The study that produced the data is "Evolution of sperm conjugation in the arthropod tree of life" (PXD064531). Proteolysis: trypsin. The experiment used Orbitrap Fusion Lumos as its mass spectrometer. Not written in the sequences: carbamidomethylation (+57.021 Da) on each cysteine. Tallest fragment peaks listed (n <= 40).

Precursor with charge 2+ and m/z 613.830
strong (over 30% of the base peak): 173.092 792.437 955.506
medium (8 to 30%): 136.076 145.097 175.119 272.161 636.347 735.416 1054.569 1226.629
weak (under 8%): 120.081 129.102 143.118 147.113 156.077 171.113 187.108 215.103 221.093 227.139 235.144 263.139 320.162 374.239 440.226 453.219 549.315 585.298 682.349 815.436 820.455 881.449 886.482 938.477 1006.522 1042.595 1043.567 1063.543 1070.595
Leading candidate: TAVYGVSFQVR
Est. probability: 99%
Chemical formula: C56H87N15O16; Backbone bonds with an ion: 7 of 10; Protein match: ABC transporter domain-containing protein (g.37359, A0A1B6GZC0); Location: 892-902; Order taken from the database: T1-A2, F8-V10
Labelled peaks: 120.081: immonium F | 136.076: immonium Y | 143.118: internal AV-CO | 145.097: a2+ | 171.113: internal AV | 173.092: b2+ | 175.119: y1+ | 187.108: internal VS | 235.144: internal VY-CO | 263.139: internal VY | 272.161: b3+ | 320.162: internal VYG | 549.315: y4+ | 636.347: y5+ | 735.416: y6+ | 792.437: y7+ | 938.477: y8-NH3+ | 955.506: y8+ | 1054.569: y9+
Probably co-isolated: YGGEDAFINIK (2+), giving 147.113: y1+ | 221.093: b2+ | 374.239: y3+ | 820.455: y7+ | 1006.522: y9+ | 1063.543: y10+